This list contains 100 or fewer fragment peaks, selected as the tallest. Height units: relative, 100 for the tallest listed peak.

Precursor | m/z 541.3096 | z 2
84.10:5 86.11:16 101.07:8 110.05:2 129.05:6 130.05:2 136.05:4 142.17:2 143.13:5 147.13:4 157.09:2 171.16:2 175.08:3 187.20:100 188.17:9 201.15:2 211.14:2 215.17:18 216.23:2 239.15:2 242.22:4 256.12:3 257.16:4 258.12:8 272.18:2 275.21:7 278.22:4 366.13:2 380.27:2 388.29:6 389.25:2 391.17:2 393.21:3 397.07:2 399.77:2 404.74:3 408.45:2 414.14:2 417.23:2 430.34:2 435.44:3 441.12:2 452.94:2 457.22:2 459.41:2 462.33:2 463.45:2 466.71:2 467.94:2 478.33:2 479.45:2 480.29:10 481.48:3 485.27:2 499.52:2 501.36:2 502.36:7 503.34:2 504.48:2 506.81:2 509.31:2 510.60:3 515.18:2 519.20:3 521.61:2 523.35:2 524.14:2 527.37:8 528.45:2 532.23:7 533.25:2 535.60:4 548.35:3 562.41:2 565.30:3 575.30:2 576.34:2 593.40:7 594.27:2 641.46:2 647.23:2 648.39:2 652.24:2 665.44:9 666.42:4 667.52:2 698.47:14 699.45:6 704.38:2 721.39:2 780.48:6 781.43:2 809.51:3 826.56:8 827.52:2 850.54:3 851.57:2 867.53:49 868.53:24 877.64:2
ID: AALQGNPAALR
Probability correct: 90%
Mods: none
Molecular formula: C46H80N16O14
Protein match: Sel1 repeat-containing protein (TGME49_313690, A0A125YTJ5)
Location: 855-865
Measured neutral mass: 1080.605 Da
Order not fixed by the main ion series: N6-L10
Assignments:
- y1, 175.08
- y6, 641.46
- y7, 698.47
- y8, 826.56
- b2, 143.13
- b3, 256.12
- y8-NH3, 809.51
- imm(L/I), 86.11
- y7 isotope, 699.45
- y8 isotope, 827.52

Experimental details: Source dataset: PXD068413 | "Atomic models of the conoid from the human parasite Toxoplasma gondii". Origin (species): Toxoplasma gondii. The sample was digested using trypsin. Data acquired on Orbitrap Eclipse. Fragment masses are of low resolution, good to about 0.5 m/z.